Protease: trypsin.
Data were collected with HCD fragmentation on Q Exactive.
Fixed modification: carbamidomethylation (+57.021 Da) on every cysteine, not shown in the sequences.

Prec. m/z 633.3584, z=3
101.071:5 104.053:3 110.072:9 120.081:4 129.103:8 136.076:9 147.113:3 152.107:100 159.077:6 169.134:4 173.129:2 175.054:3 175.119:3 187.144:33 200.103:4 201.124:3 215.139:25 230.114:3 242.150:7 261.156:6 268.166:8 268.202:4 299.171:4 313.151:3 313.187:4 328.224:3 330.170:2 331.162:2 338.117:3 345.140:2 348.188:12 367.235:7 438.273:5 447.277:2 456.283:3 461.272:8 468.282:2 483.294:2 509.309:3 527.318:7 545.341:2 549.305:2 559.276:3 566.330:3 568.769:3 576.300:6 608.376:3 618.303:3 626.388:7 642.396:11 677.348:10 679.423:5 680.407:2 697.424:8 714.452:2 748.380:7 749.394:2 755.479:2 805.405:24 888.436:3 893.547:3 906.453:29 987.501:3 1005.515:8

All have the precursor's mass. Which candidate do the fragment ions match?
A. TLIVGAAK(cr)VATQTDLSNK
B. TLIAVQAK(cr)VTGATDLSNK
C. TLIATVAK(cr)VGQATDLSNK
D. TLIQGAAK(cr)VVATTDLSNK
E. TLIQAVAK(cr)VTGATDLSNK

It is E, TLIQAVAK(cr)VTGATDLSNK. Matching b and y ions: 11 for A, 16 for B, 9 for C, 9 for D and 18 for E.

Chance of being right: 99%
Fragment matches:
y1 147.113
y2 261.156
y3 348.188
y4 461.272
y5 576.300
y6 677.348
y7 748.380
y8 805.405
y9 906.453
y10 1005.515
b2 215.139
b3 328.224
b4 456.283
b5 527.318
b6 626.388
b7 697.424
b8 893.547
b8²⁺ 447.277
y1-H2O 129.103
y3-NH3 331.162
y5-NH3 559.276
y6-H2O²⁺ 330.170
y9-H2O 888.436
b4-H2O 438.273
b5-H2O 509.309
b6-H2O 608.376
a2 187.144
TG internal 159.077
VT-CO internal 173.129
QA internal 200.103
VT internal 201.124
TGA internal 230.114
IQ internal 242.150
AK(cr) internal 268.166
QAV internal 299.171
IQA internal 313.187
GATD internal 345.140
VAK(cr) internal 367.235
AK(cr)VT internal 468.282
imm Q 101.071